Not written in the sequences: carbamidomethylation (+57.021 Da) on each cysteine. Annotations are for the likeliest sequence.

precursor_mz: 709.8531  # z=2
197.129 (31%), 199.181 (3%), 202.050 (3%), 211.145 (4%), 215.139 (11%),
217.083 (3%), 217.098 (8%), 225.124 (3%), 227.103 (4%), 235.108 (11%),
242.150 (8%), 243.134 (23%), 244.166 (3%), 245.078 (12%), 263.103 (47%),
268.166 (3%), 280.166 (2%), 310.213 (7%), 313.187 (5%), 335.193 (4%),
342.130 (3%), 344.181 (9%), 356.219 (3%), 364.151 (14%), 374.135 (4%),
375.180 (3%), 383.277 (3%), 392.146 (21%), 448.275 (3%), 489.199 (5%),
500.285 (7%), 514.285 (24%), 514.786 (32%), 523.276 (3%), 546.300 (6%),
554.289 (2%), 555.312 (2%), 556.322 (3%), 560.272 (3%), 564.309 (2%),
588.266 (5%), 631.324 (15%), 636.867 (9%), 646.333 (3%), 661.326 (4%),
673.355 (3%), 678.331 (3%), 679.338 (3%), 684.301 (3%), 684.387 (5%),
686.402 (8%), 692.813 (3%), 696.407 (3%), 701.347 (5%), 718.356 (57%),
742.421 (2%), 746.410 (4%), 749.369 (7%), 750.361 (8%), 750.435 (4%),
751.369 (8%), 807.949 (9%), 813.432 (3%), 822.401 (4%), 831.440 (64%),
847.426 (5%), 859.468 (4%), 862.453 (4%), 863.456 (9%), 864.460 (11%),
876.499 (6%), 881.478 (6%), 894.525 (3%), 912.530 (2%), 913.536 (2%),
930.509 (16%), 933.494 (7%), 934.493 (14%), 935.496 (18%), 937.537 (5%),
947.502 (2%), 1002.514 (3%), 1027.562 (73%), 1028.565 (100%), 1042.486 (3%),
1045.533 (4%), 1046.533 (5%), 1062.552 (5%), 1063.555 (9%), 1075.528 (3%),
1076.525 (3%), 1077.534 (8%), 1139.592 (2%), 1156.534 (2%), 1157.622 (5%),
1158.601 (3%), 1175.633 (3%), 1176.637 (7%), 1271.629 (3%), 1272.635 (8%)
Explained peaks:
344.181,y3 +PLD
500.285,y4 +R
631.324,y5 +M
718.356,y6 +S
831.440,y7 +L
930.509,y8 +V
1027.562,y9 +P
514.285,y9^2
1271.629,y11 +DE
263.103,b2 +FD
392.146,b3 +E
489.199,b4 +P
588.266,b5 +V
701.347,b6 +L
1075.528,b9 +SMR
813.432,y7-H2O
374.135,b3-H2O
235.108,a2
364.151,a3
560.272,a5
673.355,a6
197.129,int(PV)
211.145,int(PL)
217.083,int(DE-CO)
227.103,int(EP)
245.078,int(DE)
310.213,int(PVL)
342.130,int(DEP)
375.180,int(SMR)
684.387,int(PVLSMR)
1076.525,b9 13C
Best hit: FDEPVLSMRPLD (confidence 99%)
Mods: none; Theoretical neutral mass: 1417.6912 Da; Matched intensity: 49%; Bonds covered: 9 of 11; From protein: Photosystem II CP43 reaction center protein (psbC, P10898); Location: 450-461; Neutral mass: 1417.692 Da
Likely co-fragmented peptide: LEIQAIADDITSK (2+, m/z 708.88): b2 243.134, y3 335.193, b3 356.219, y4 448.275, b5 555.312, y6 678.331, y7 749.369, y8 862.453, y9 933.494

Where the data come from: Species of origin: Chlamydomonas reinhardtii. Digestion: trypsin. Acquisition instrument: Orbitrap Exploris 480.